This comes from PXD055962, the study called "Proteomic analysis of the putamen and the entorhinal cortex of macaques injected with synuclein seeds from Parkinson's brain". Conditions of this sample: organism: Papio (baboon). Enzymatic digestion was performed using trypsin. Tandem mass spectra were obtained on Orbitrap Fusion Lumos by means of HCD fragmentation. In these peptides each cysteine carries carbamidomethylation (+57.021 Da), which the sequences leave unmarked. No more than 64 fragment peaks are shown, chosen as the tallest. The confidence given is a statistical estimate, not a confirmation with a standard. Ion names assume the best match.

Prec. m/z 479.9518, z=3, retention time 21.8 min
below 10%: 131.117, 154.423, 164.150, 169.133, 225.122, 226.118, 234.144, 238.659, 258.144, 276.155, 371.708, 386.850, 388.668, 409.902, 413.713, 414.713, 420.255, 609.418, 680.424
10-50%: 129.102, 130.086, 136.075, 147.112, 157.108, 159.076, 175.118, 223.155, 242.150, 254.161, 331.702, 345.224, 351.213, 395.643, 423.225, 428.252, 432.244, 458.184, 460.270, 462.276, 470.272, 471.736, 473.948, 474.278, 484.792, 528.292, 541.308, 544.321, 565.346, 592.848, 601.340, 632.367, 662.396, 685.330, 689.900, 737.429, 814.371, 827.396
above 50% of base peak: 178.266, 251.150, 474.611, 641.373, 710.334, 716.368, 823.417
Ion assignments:
175.118	y1 +R
470.272	y4 +PPT
541.308	y5 +A
737.429	y7 +PV
544.321	y10++ +PPR
592.848	y11++ +P
641.373	y12++ +P
254.161	b2 +RP
351.213	b3 +P
484.792	b9++
632.367	b12++ +PPT
157.108	y1-H2O
528.292	b5-NH3
473.948	precursor-H2O+++
474.278	precursor-NH3+++
474.611	precursor-NH3+++ M+1
Putative peptide: RPPPPRPVAPPTR
Confidence: almost certain
Mods: none
Share of listed intensity explained: 36%
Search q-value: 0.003
Protein: Synaptojanin-1 (SYNJ1, A0A096NBU6)
Location: 1146-1158
Precursor neutral mass: 1436.834 Da